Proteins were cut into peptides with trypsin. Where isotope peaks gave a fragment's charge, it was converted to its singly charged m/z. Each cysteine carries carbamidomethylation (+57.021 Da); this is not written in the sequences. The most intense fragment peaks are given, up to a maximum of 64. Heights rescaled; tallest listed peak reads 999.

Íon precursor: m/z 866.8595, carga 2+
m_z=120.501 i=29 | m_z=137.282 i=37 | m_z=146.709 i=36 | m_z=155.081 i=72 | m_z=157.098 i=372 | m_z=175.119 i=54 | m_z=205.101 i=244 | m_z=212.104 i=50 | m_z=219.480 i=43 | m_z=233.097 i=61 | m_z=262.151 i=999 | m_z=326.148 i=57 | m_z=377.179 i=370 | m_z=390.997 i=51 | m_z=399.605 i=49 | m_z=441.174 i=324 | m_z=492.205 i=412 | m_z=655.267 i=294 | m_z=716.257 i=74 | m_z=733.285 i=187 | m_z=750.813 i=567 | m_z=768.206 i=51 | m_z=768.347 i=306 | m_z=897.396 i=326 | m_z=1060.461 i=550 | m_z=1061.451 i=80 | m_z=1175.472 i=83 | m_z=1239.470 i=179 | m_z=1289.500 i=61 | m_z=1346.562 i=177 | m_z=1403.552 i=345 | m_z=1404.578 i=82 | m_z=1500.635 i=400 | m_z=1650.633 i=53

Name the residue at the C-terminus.
Arginine [R].

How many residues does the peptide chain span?
15 residues long.

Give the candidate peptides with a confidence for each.
* TMPGGNDYELYN[Deamidated]DSR, 99%

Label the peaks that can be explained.
262.15 → y2+
750.81 → y13++
1060.46 → y8+
492.21 → y4+
1500.64 → y13+
377.18 → y3+
1403.55 → y12+
897.40 → y7+
441.17 → int. PGGND
768.35 → y6+
655.27 → y5+
205.10 → a2+
1346.56 → y11+
1175.47 → y9+
155.08 → int. PG
233.10 → b2+
326.15 → int. PGGN
175.12 → y1+
212.10 → int. PGG

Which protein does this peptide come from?
Phosphomannomutase (LOC113508098, A0A7E5X131, Trichoplusia ni), residues 213 to 227.

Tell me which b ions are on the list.
b2.

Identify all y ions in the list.
y1, y2, y3, y4, y5, y6, y7, y8, y9, y11, y12 and y13.